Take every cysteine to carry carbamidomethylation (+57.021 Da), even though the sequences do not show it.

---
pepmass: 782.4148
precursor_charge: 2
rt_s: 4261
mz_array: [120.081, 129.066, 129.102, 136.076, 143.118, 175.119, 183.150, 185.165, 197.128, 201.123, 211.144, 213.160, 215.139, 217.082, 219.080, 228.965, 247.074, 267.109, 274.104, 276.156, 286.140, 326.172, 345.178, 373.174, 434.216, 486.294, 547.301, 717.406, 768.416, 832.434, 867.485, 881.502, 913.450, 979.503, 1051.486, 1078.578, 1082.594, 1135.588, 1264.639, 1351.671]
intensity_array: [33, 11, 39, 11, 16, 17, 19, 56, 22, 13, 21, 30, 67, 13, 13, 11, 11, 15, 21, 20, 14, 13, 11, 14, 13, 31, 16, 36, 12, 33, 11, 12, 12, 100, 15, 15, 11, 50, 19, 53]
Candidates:
#1 VLSEGVFDAVIMGAR - 99%
PTMs: none
Molecular formula: C69H114N18O21S
Monoisotopic mass: 1562.8127 Da
Precursor mass error: +1.5 ppm
Intensity explained: 59%
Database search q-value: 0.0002
Stretches of unproven order: V1-L2, A9-V10, M12-A14
Identified fragments: 175.12 is y1+ | 434.22 is y4+ | 547.30 is y5+ | 717.41 is y7+ | 832.43 is y8+ | 979.50 is y9+ | 1078.58 is y10+ | 1135.59 is y11+ | 1264.64 is y12+ | 1351.67 is y13+ | 213.16 is b2+ | 185.17 is a2+ | 129.07 is int. GA | 201.12 is int. LS | 217.08 is int. SE | 274.10 is int. SEG | 286.14 is int. EGV | 373.17 is int. SEGV | 120.08 is F immonium

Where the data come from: Sample conditions: organism: Metallosphaera javensis; material: whole cells; treatment: none (host monoculture). Proteolysis was carried out with trypsin. Mass spectrometer Orbitrap Exploris 480, fragmentation HCD.